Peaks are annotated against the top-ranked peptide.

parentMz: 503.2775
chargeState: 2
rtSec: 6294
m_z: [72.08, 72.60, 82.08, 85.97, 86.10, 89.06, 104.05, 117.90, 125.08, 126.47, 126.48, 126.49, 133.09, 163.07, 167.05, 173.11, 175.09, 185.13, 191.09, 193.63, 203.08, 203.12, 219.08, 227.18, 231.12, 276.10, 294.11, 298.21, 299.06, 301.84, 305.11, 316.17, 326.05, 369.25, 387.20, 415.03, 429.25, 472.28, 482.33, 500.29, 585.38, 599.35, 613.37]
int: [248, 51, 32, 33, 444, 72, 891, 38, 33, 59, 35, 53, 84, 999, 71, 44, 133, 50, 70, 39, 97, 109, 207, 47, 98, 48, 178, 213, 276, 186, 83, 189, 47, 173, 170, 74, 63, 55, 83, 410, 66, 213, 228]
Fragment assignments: immonium V 72.08, immonium L/I 86.10, immonium M 104.05, y2+ 163.07, a2+ 175.09, AL internal 185.13, MS-CO internal 191.09, b2+ 203.08, VM-CO internal 203.12, MS internal 219.08, LL internal 227.18, VM internal 231.12, y3-H2O+ 276.10, y3+ 294.11, ALL internal 298.21, b3+ 316.17, ALLA internal 369.25, b4+ 429.25, b5+ 500.29, a6+ 585.38, b6+ 613.37
Peptide: MALLALVMSG
Reliability: 0.99
Formula: C44H80N10O12S2
Calculated monoisotopic mass: 1004.5399 Da
Mass error: +0.6 ppm
Explained intensity: 73%
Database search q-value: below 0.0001
Taxon: Sordaria macrospora

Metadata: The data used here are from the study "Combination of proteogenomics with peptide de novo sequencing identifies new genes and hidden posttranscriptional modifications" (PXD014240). This one is from Sordaria macrospora. The sample was digested using trypsin.